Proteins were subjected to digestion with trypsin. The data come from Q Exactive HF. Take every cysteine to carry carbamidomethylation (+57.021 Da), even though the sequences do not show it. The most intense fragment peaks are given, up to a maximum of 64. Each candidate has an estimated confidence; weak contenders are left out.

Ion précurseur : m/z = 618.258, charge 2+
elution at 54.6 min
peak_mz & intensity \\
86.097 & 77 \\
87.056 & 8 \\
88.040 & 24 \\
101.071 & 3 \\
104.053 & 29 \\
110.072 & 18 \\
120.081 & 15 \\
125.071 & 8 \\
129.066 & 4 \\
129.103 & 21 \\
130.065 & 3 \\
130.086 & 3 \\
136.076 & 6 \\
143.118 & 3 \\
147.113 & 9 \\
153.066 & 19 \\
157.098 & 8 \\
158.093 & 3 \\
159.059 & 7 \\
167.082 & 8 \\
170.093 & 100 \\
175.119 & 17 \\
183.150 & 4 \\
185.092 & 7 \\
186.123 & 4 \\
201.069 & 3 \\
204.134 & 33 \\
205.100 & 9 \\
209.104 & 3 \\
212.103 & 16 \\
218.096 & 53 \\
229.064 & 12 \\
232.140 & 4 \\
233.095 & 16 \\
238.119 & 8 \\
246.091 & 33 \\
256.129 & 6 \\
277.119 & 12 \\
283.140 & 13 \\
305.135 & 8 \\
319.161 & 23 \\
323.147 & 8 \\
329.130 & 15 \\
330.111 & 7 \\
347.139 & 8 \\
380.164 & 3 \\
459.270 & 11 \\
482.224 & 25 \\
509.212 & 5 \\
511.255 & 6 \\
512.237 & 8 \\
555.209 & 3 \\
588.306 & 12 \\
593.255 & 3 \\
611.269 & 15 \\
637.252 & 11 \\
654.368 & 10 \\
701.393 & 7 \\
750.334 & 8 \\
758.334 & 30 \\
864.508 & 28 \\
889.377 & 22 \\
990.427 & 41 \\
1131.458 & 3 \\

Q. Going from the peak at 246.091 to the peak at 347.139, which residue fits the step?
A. The gap amounts to 101.048; the matching residue is threonine (T) at residue mass 101.048.

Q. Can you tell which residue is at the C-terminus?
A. K = lysine.

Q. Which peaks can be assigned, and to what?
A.
147.113  y1 +K
204.134  y2 +G
319.161  y3 +D
482.224  y4 +Y
611.269  y5 +E
758.334  y6 +F
889.377  y7 +M
990.427  y8 +T
246.091  b2 +NM
347.139  b3 +T
129.103  y1-H2O
130.086  y1-NH3
186.123  y2-H2O
593.255  y5-H2O
229.064  b2-NH3
329.130  b3-H2O
330.111  b3-NH3
87.056  a1
218.096  a2
205.100  int MT-CO
233.095  int MT
277.119  int FE
380.164  int TMF
555.209  int FEYD
88.040  Imm-D
104.053  Imm-M
120.081  Imm-F
136.076  Imm-Y

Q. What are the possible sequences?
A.
* NMTMFEYDGK (confidence 99%)

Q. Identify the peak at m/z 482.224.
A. The signal at m/z 482.224 is annotated y4: the last 4 residues (YDGK), charge 1+.

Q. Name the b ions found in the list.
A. b2 and b3.